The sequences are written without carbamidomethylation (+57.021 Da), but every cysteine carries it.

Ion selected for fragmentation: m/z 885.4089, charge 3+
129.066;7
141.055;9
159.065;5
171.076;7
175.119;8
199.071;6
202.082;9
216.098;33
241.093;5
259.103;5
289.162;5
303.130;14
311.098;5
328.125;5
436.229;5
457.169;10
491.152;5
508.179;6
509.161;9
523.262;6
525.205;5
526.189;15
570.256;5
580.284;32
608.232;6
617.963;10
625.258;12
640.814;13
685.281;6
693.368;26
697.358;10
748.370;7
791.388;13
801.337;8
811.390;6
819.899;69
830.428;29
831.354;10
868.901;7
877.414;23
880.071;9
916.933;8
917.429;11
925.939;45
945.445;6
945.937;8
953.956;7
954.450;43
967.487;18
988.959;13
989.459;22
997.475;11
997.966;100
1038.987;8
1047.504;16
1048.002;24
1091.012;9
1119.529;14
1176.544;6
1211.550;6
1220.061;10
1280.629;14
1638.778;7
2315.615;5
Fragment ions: 175.119 y1, 199.071 b2-NH3, 202.082 int. NS, 216.098 b2, 241.093 int. SNG-H2O, 259.103 int. SNG, 289.162 y2, 303.130 b3, 436.229 y3, 457.169 b5-NH3, 523.262 y4, 580.284 y5, 640.814 y11 2+, 693.368 y6, 697.358 y12 2+, 791.388 y14 2+, 811.390 y15-NH3 2+, 819.899 y15 2+, 830.428 y7, 868.901 y16-NH3 2+, 877.414 y16 2+, 916.933 y17-H2O 2+, 917.429 y17-NH3 2+, 925.939 y17 2+, 945.445 y18-H2O 2+, 945.937 y18-NH3 2+, 954.450 y18 2+, 967.487 y8, 988.959 y19-H2O 2+, 989.459 y19-NH3 2+, 997.966 y19 2+, 1038.987 y20-NH3 2+, 1047.504 y20 2+, 1048.002 y20 2+ 13C, 1091.012 y21 2+, 1119.529 y22 2+, 1176.544 y23 2+, 1211.550 y24-NH3 2+, 1220.061 y24 2+, 1280.629 y11, 1638.778 y15
Leading candidate: TNSNGSVSGPN[Deamidated]GGMLGQQHHLGSFNR
Probability correct: 99%
Chemical formula: C108H168N38O39S
Calculated monoisotopic mass: 2653.2052 Da
Error: -0.1 ppm
Intensity explained: 80%
Bond coverage: 21 of 25
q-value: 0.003
From protein: Eukaryotic translation initiation factor 2A (A0A0F7SQ93)
Residues whose order the peaks leave open: T1-N2, G13-M14, G16-Q18

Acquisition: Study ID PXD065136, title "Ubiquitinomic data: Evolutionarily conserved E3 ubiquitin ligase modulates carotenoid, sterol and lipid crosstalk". Organism(s): Phaffia rhodozyma. Proteolysis: trypsin. Which instrument and fragmentation? Q Exactive HF-X and HCD.